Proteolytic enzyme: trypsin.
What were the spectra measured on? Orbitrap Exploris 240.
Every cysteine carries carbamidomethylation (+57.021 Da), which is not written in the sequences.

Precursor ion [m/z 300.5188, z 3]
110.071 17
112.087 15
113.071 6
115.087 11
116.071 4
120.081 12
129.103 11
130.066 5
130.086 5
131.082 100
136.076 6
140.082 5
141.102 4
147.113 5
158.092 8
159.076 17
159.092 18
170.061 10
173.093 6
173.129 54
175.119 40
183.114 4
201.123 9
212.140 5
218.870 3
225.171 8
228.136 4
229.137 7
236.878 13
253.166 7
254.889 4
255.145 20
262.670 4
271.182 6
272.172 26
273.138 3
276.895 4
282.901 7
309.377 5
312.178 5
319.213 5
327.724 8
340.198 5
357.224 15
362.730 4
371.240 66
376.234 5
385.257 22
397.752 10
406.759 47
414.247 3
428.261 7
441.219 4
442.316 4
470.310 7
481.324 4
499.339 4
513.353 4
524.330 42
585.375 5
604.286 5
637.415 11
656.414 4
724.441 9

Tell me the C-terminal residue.
Arginine (R).

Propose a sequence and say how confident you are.
SASIRIPR
Conf.: firm, 99%

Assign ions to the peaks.
- 175.119: y1+
- 272.172: y2+
- 385.257: y3+
- 271.182: y4++
- 327.724: y5++
- 371.240: y6++
- 406.759: y7++
- 159.076: b2+
- 158.092: y1-NH3+
- 255.145: y2-NH3+
- 524.330: y4-NH3+
- 262.670: y4-NH3++
- 637.415: y5-NH3+
- 319.213: y5-NH3++
- 724.441: y6-NH3+
- 362.730: y6-NH3++
- 397.752: y7-H2O++
- 131.082: a2+
- 173.129: int SI-CO
- 183.114: int SI-H2O
- 201.123: int SI
- 357.224: int SIR
- 428.261: int ASIR
- 470.310: int SIRI
- 112.087: imm(R-NH3)